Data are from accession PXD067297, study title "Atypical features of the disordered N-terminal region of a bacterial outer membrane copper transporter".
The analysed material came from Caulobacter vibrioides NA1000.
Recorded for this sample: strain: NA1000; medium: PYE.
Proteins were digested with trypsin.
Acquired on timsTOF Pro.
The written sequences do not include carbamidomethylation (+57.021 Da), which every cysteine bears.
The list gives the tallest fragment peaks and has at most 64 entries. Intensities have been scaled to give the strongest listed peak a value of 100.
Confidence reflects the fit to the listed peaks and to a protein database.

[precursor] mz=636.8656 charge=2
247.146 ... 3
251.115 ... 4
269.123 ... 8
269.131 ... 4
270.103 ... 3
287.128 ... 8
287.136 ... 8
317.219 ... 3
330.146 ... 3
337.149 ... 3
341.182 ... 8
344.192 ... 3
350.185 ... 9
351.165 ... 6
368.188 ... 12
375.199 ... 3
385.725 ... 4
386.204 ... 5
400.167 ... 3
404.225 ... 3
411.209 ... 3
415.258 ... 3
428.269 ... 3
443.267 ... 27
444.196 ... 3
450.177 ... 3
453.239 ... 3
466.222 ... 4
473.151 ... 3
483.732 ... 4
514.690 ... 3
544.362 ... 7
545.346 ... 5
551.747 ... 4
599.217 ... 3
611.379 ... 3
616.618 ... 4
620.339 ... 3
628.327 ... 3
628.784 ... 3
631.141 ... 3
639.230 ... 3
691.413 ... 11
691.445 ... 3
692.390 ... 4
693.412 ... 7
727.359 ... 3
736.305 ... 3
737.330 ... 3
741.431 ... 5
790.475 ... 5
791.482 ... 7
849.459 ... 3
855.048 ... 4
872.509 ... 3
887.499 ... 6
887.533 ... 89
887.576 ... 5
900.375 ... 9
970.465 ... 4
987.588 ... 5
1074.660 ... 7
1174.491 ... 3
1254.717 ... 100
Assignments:
317.219: y3 +GLK
691.413: y6 +FVQ
790.475: y7 +V
887.533: y8 +P
287.136: b3 +QAS
386.204: b4 +V
269.123: b3-18
368.188: b4-18
443.267: internal VPVF
Match: QASVPVFVQGLK 70%